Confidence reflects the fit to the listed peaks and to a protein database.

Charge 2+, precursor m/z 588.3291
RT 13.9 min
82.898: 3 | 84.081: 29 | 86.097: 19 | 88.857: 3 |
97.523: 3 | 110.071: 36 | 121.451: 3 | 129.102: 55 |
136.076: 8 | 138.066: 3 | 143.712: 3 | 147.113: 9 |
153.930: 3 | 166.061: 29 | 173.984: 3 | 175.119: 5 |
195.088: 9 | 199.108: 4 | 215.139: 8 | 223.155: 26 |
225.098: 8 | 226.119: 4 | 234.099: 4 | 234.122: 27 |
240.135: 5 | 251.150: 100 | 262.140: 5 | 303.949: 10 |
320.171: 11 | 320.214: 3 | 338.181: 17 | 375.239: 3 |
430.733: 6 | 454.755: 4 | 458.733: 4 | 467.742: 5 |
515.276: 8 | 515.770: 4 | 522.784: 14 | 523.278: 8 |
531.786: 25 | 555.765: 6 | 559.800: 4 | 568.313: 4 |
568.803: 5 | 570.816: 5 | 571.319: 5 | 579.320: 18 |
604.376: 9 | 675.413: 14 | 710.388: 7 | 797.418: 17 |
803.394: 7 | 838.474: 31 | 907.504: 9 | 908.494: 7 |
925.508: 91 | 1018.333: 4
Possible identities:
#1 LHSYATSIRK | 99%
Elemental formula: C52H86N16O15
Calculated mass: 1174.6459 Da
Matched intensity: 70%
Backbone bonds with an ion: 6 of 9
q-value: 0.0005
Protein's organism: Mus musculus
Neutral mass: 1174.644 Da
Residues the ladder does not order: T6-R9
What each peak is: 251.150: b2, 925.508: y8, 129.102: y1-H2O, 110.071: imm(H), 838.474: y7, 84.081: imm(K-NH3), 223.155: a2, 531.786: y9²⁺, 86.097: imm(L/I), 579.320: precursor-H2O²⁺, 338.181: b3, 675.413: y6, 522.784: y9-H2O²⁺, 320.171: b3-H2O, 147.113: y1, 604.376: y5, 907.504: y8-H2O, 523.278: y9-NH3²⁺, 225.098: int. HS, 136.076: imm(Y), 515.276: b9²⁺

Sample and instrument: The sample analysed here came from Mus musculus. The proteins underwent trypsin digestion. Note that the data were acquired on Q Exactive HF with HCD fragmentation.